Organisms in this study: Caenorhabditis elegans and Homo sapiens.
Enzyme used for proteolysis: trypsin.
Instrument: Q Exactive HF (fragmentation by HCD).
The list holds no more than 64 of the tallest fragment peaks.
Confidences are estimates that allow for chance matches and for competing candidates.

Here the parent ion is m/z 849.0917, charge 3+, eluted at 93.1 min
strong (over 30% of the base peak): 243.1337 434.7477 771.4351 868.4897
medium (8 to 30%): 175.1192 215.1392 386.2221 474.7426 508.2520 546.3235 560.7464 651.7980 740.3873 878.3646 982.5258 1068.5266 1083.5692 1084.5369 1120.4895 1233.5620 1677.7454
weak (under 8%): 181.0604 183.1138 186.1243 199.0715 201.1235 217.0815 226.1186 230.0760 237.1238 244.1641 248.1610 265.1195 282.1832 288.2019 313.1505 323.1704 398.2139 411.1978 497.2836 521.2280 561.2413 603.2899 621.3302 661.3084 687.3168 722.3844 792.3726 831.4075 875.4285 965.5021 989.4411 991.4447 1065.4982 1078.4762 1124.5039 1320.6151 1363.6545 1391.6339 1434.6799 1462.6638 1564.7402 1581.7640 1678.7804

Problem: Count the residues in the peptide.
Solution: Its length is 23 residues.

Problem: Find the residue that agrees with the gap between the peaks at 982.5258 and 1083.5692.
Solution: gap=101.0434; residue=threonine (T); residue mass=101.0477

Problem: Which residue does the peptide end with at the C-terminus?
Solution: K = lysine.

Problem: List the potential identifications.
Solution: IEYDVDRNDISAATNPPQGQLTK, 99%

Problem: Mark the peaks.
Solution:
183.1138,IS-H2O internal
201.1235,IS internal
215.1392,a2
226.1186,PQ internal
230.0760,ND internal
243.1337,b2
248.1610,y2
313.1505,TNP internal
323.1704,PPQ internal
386.2221,y7++
411.1978,PQGQ internal
434.7477,y8++
508.2520,PPQGQ internal
521.2280,b4
546.3235,y5
560.7464,b9++
621.3302,PPQGQL internal
651.7980,b11-H2O++
687.3168,b12-H2O++
771.4351,y7
868.4897,y8
965.5021,y9-NH3
982.5258,y9
1083.5692,y10
1120.4895,b9
1233.5620,b10
1320.6151,b11
1363.6545,a12
1391.6339,b12
1434.6799,a13
1462.6638,b13
1677.7454,b15

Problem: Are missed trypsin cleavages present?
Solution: Yes: after R7 (1 in all).

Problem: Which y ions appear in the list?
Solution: y2, y5, y7, y8, y9 and y10.

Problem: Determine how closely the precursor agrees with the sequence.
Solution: The calculated m/z comes out at 849.0891, for an error of +3.0 ppm.

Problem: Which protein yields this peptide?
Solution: Uncharacterized protein F54C8.7 (F54C8.7, P34445, Caenorhabditis elegans), residues 203 to 225; it is shared, with other genes numbering 1.